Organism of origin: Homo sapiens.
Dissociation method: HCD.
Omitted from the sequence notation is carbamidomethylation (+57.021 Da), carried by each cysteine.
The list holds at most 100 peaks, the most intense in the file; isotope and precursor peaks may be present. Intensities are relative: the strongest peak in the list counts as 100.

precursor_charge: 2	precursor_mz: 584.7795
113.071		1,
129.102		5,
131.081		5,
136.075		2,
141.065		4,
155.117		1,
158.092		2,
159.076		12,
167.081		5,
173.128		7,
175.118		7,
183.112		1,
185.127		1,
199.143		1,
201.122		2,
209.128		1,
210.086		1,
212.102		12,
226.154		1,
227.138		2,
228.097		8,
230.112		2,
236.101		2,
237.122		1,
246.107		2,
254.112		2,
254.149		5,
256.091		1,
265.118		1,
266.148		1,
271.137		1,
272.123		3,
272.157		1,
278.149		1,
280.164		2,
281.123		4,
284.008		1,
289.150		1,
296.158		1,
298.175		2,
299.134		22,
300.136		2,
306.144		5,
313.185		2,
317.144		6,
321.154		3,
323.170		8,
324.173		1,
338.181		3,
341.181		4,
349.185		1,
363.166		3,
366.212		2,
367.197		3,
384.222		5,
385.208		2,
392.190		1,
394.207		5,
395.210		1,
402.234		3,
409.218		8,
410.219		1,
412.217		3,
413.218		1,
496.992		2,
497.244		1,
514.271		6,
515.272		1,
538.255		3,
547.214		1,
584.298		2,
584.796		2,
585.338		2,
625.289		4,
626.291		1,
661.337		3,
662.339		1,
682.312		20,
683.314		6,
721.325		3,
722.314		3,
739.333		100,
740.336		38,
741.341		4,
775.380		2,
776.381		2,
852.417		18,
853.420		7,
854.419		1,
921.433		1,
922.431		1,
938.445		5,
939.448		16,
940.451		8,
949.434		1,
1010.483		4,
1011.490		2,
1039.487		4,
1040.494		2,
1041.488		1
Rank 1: ASASIGGSEAYR
Assignment confidence: confident
Calculated monoisotopic mass: 1167.5520 Da; Organism: Homo sapiens; Neutral mass: 1167.544 Da; Residues whose order the peaks leave open: A1-S2
Annotated peaks: a2 at 131.081, Imm-Y at 136.075, b2-H2O at 141.065, y1-NH3 at 158.092, b2 at 159.076, internal-SI-CO at 173.128, y1 at 175.118, internal-SI-H2O at 183.112, internal-SI at 201.122, b3-H2O at 212.102, internal-SAS-H2O at 228.097, b3 at 230.112, internal-SAS at 246.107, internal-ASI-H2O at 254.149, internal-ASI at 272.157, a4 at 289.150, b4-H2O at 299.134, b4-H2O iso1 at 300.136, b4 at 317.144, y2-NH3 at 321.154, y2 at 338.181, y3-NH3 at 392.190, y3 at 409.218, y3 iso1 at 410.219, b5-H2O at 412.217, b5-H2O iso1 at 413.218, y4 at 538.255, y5 at 625.289, y5 iso1 at 626.291, y6 at 682.312, y6 iso1 at 683.314, y7-H2O at 721.325, y7-NH3 at 722.314, y7 at 739.333, y7 iso1 at 740.336, y7 iso2 at 741.341, y8 at 852.417, y8 iso1 at 853.420, y8 iso2 at 854.419, y9-H2O at 921.433, y9-H2O iso1 at 922.431, y9 at 939.448, y9 iso1 at 940.451, y10 at 1010.483, y10 iso1 at 1011.490